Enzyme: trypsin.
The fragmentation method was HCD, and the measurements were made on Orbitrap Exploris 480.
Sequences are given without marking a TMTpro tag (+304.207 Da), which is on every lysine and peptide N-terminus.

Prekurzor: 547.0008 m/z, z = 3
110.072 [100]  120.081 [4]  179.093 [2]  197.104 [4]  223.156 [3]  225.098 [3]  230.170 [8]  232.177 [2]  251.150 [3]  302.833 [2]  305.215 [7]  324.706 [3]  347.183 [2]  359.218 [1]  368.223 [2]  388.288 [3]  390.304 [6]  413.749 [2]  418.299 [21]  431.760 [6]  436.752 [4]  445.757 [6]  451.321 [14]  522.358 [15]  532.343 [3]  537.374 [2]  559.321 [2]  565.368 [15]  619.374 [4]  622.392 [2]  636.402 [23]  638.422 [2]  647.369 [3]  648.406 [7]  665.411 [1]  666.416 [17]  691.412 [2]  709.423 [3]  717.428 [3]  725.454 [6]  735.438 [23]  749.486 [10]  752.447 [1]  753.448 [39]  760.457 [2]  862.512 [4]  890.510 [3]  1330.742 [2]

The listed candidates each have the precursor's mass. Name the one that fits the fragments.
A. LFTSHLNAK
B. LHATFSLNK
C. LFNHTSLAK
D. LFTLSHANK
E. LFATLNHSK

LFTSHLNAK, choice A.

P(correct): 99%
Ion assignments:
immonium H	110.07
immonium F	120.08
int. SH-CO	197.10
int. HL-CO	223.16
int. SH	225.10
int. HL	251.15
whole tag	305.22
a1	390.30
b1	418.30
b5-H2O 2+	436.75
b5 2+	445.76
y1	451.32
y2	522.36
a2	537.37
b7 2+	559.32
b2	565.37
y3-NH3	619.37
y3	636.40
a3	638.42
b3-H2O	648.41
b3	666.42
a4	725.45
b4-H2O	735.44
y4	749.49
b4	753.45
a5	862.51
b5	890.51